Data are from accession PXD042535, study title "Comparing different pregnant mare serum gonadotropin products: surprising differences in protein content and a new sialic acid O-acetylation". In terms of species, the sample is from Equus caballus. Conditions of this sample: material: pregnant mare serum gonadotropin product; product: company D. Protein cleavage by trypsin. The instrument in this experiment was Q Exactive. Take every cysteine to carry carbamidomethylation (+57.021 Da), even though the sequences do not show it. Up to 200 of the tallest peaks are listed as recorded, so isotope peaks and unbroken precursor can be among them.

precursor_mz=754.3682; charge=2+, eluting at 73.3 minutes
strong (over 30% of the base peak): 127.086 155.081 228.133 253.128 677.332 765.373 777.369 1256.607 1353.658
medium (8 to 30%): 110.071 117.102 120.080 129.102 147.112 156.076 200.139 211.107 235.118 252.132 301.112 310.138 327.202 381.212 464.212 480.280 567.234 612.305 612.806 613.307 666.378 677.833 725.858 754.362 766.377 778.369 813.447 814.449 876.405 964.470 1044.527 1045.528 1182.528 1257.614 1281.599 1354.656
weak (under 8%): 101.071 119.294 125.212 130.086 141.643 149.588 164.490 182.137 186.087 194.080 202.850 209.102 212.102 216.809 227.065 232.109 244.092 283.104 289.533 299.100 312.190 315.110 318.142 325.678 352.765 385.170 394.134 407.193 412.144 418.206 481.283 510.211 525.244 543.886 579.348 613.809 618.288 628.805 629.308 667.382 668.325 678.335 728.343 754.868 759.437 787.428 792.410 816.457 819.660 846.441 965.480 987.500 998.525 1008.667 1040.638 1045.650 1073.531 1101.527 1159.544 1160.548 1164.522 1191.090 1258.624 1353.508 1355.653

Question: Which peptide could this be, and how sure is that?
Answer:
- GPPPDGPLPLGPCPH (0.99)

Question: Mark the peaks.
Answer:
mz,ion
110.071,imm(H)
127.086,a2
155.081,b2
156.076,y1
235.118,y2-H2O
252.132,b3
253.128,y2
310.138,int. PPD
315.110,int. GPC
407.193,int. PPPD
464.212,b5
510.211,y4
525.244,int. PLGPC
567.234,y5
618.288,b7
628.805,y12^2
629.308,y12^2 iso1
668.325,y13-H2O^2
677.332,y13^2
677.833,y13^2 iso1
678.335,y13^2 iso2
725.858,y14^2
777.369,y7
778.369,y7 iso1
987.500,y9
998.525,b11
1044.527,y10
1045.528,y10 iso1
1159.544,y11
1160.548,y11 iso1
1256.607,y12
1257.614,y12 iso1
1258.624,y12 iso2
1353.658,y13
1354.656,y13 iso1
1355.653,y13 iso2

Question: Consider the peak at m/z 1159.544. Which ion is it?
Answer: The identity of the m/z 1159.544 peak is y11: the last 11 residues (DGPLPLGPCPH), charge 1+.

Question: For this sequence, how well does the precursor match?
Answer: Expected m/z 754.3717; deviation -4.7 ppm.

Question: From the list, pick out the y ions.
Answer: y1, y2, y4, y5, y7, y9, y10, y11, y12, y13 and y14.